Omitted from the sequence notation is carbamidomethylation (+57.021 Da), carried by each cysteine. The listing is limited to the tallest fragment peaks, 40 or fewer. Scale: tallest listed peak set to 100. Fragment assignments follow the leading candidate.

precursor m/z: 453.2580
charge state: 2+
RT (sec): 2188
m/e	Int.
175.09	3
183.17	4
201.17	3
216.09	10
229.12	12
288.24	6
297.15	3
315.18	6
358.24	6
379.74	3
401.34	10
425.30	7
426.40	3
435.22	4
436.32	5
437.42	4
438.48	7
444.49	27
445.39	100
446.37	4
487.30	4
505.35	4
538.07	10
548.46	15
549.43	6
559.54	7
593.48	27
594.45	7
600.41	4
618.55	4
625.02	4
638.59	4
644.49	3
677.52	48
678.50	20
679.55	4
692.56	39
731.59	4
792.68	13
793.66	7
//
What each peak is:
m/z 175.09: y1
m/z 201.17: a2
m/z 229.12: b2
m/z 288.24: y2
m/z 358.24: b3
m/z 401.34: y3
m/z 444.49: parent-H2O 2+
m/z 487.30: b4-H2O
m/z 505.35: b4
m/z 548.46: y4
m/z 549.43: y4 13C
m/z 600.41: b5-H2O
m/z 618.55: b5
m/z 677.52: y5
m/z 678.50: y5 13C
m/z 731.59: b6
m/z 792.68: y6
m/z 793.66: y6 13C
Candidate sequences:
1. IDEFILR: very strong
Modified residues: none
Molecular formula: C42H68N10O12
Calculated mass: 904.5018 Da
Error: -0.4 ppm
Share of listed intensity explained: 43%
Bonds covered: 6 of 6
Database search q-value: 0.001
Protein match: Ribonuclease Y (rny, Q6MTI6)
Neutral mass: 904.501 Da
Residues whose order the peaks leave open: none

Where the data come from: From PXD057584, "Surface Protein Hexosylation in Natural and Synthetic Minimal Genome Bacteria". Organisms in this study: Mycoplasmoides genitalium G37 and Mycoplasma mycoides subsp. capri str. GM12. The sample: strain: JCVI-Syn3A; material: membrane-enriched cell fraction; genotype: synthetic minimal genome; medium: SP4 medium with 3 mg/mL maltose; time: stationary phase; extract: trypsin/Lys-C digest, C18 cleanup. Digestion of the proteins employed trypsin. The spectra were recorded on LTQ Orbitrap Velos Pro. Expect fragment mass errors of up to 0.5 m/z.